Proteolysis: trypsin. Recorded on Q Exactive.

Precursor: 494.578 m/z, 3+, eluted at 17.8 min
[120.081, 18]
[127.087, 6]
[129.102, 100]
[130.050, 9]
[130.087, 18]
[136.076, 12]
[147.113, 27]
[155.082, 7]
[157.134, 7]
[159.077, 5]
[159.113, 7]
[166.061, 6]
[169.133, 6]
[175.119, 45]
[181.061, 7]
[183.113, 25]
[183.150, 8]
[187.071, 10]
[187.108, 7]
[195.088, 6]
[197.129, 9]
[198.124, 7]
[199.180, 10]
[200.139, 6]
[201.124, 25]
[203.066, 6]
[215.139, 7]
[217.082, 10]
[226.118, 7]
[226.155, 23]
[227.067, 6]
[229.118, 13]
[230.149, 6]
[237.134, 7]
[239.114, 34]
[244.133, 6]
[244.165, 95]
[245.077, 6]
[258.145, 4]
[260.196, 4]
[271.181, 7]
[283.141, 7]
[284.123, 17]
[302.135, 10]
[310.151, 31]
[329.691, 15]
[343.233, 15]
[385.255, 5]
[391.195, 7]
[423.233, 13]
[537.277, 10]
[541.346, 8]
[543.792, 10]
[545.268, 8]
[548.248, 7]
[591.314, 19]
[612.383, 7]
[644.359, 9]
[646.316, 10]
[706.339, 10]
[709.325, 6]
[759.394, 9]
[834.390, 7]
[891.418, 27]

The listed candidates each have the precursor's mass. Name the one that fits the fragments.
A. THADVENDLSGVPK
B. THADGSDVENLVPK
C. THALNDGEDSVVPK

C.

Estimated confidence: 99%
Annotated peaks: 129.102 is y1-H2O | 130.087 is y1-NH3 | 147.113 is y1 | 226.155 is y2-H2O | 239.114 is b2 | 244.165 is y2 | 284.123 is int(DSV-H2O) | 302.135 is int(DSV) | 310.151 is b3 | 343.233 is y3 | 423.233 is b4 | 537.277 is b5 | 644.359 is y6 | 709.325 is b7